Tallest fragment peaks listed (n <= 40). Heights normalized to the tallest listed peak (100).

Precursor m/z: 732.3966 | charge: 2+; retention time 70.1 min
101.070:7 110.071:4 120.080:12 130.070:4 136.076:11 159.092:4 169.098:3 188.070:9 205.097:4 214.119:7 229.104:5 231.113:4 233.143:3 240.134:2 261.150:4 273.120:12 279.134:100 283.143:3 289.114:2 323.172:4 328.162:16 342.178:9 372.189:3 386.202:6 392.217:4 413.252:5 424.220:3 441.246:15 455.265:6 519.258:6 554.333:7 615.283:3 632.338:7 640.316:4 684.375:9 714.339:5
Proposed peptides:
1. VNNLIFVSGQIPY, probability 99%
Modifications: none; Precursor mass error: -2.3 ppm; Order not fixed by the main ion series: V1-N2, F6-Q10, P12-Y13
Fragment assignments: 279.134 [y2]; 392.217 [y3]; 214.119 [b2]; 328.162 [b3]; 441.246 [b4]; 554.333 [b5]; 424.220 [b4-NH3]; 684.375 [b6-NH3]; 413.252 [a4]; 273.120 [internal-SGQ]; 342.178 [internal-NNL]; 372.189 [internal-VSGQ]; 386.202 [internal-SGQI]; 455.265 [internal-NNLI]; 101.070 [imm. Q]; 120.080 [imm. F]; 136.076 [imm. Y]

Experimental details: Protein cleavage by trypsin.